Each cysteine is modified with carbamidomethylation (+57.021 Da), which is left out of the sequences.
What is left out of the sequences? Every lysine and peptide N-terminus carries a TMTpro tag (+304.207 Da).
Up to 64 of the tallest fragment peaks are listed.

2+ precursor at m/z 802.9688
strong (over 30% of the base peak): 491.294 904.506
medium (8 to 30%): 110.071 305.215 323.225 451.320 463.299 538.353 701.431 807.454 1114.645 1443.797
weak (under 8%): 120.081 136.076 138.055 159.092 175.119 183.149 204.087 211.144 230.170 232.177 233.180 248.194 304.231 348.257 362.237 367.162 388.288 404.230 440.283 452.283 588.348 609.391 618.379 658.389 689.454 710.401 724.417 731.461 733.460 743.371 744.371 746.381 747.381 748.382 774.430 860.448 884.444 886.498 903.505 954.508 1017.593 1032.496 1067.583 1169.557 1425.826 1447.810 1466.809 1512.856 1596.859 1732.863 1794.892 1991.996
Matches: {"WPLPPGDSK": "99%"}
Modified residues: only the fixed ones
Molecular formula: C63[13C]14H119N13[15N]4O19
Monoisotopic mass: 1603.9219 Da
Precursor mass error: +0.7 ppm
Cleavages seen: 7 of 8
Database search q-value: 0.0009
Species: Rattus norvegicus
Order not shown by the fragments: G6-D7
Fragment assignments: immonium W = 159.092, internal PL-CO = 183.149, internal PL = 211.144, cleaved tag = 305.215, internal PPGD = 367.162, y5²⁺ = 404.230, y1 = 451.320, a1 = 463.299, b1 = 491.294, y2 = 538.353, b2 = 588.348, b3 = 701.431, y4 = 710.401, y5 = 807.454, y6-H2O = 886.498, y6 = 904.506, y7 = 1017.593, b7 = 1067.583, y8 = 1114.645

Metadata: Organism of origin: Rattus norvegicus. Sample details: material: hippocampus; time: aged (70 weeks old at start); tmt mix: ethanol gavage and water gavage rats; fraction: 13. Peptides were generated by digestion with trypsin. Instrument of acquisition: Q Exactive HF.